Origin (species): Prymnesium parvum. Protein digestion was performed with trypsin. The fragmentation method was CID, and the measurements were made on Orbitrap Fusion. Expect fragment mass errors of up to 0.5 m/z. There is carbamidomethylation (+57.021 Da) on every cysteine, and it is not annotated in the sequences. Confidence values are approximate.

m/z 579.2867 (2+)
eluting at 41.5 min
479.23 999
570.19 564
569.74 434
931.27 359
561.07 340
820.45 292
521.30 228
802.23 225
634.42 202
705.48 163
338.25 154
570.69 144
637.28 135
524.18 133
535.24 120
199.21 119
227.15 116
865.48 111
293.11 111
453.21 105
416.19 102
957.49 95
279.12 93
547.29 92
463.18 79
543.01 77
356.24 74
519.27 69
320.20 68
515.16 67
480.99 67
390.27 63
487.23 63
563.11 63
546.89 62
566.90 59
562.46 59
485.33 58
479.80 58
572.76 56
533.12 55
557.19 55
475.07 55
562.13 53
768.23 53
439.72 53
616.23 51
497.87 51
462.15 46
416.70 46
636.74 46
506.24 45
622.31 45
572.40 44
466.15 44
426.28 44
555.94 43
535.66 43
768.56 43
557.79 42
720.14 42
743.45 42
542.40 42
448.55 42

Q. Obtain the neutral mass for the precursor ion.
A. By the relation M = (m/z − 1.00728) × 2, M is 1156.559 Da.

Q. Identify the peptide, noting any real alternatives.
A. SLHDAIMNTR
Probability correct: 99%

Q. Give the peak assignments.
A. b3-18 at 320.20; b3 at 338.25; y3 at 390.27; b4 at 453.21; y8^2+ at 479.23; b5-18 at 506.24; y4 at 521.30; b5 at 524.18; precursor-18^2+ at 570.19; y5 at 634.42; b6 at 637.28; y6 at 705.48; b7 at 768.56; y7 at 820.45; b8-17 at 865.48; y8 at 957.49

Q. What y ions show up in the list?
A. y3, y4, y5, y6, y7 and y8.

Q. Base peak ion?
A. The peak at m/z 479.23 comes from y8^2+, that is, the last 8 residues (HDAIMNTR), charge 2+.

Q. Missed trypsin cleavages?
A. Zero.

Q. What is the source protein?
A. T-complex protein 1 subunit eta (AB1Y20_012104, A0AB34IPZ6), residues 394 to 403.